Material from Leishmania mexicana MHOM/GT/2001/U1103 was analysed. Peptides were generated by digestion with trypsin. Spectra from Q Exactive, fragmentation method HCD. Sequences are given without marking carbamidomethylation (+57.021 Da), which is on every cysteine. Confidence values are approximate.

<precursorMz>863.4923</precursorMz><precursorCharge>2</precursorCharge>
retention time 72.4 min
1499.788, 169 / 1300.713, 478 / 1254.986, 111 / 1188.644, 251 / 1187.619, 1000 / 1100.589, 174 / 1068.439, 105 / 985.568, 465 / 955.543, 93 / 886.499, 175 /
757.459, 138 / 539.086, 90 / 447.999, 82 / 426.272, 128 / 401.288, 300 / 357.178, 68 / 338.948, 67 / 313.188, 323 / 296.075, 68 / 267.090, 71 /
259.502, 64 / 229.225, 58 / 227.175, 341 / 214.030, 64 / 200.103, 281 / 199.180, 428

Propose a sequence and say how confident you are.
LLAQISDVELQDLLR
Posterior probability: 0.99

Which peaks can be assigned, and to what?
1187.619 y10, 1300.713 y11, 985.568 y8, 199.180 a2, 227.175 b2, 313.188 int LAQ, 401.288 y3, 200.103 int AQ, 886.499 y7, 1100.589 y9, 1499.788 y13, 757.459 y6, 426.272 b4, 357.178 int LQD